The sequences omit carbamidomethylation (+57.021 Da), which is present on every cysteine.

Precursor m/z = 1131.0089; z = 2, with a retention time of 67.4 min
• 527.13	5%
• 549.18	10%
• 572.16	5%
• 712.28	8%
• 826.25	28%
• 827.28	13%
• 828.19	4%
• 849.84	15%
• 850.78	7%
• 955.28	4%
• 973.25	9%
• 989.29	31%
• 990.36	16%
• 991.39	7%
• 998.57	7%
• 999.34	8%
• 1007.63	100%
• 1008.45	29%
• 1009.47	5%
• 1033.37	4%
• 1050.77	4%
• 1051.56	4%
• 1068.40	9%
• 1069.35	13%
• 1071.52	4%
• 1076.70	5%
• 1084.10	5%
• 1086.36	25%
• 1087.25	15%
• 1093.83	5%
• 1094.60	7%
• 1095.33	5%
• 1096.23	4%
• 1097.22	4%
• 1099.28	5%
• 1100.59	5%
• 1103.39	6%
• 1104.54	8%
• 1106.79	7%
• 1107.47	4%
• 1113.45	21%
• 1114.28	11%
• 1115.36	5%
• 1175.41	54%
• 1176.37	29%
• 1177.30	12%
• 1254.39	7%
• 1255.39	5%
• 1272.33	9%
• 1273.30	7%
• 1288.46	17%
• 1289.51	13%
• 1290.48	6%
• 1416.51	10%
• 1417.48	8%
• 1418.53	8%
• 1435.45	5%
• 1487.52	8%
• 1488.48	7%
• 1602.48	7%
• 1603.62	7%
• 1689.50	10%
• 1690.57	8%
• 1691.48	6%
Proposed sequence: SCPNLSDAQIWYNYCTLR
Match confidence: very high
Other contenders: n/a
Mods: only the fixed ones
Molecular formula: C98H145N27O31S2
Monoisotopic mass: 2260.0041 Da
Precursor mass error: -0.4 ppm
Intensity explained: 64%
Backbone bonds with an ion: 11 of 17
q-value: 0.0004
Precursor neutral mass: 2260.003 Da
Residues the ladder does not order: S1-C2, P3-L5, C15-R18
Assignments:
- 549.18: y4
- 572.16: b5
- 712.28: y5
- 826.25: y6
- 955.28: b9-18
- 973.25: b9
- 989.29: y7
- 990.36: y7 isotope
- 1007.63: y16^2
- 1068.40: b10-18
- 1069.35: b10-17
- 1086.36: b10
- 1087.25: b10 isotope
- 1175.41: y8
- 1176.37: y8 isotope
- 1254.39: b11-18
- 1272.33: b11
- 1273.30: b11 isotope
- 1288.46: y9
- 1289.51: y9 isotope
- 1416.51: y10
- 1435.45: b12
- 1487.52: y11
- 1488.48: y11 isotope
- 1602.48: y12
- 1603.62: y12 isotope
- 1689.50: y13
- 1690.57: y13 isotope

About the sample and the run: Digest: trypsin. Precursors were fragmented using CID. Expect fragment mass errors of up to 0.5 m/z.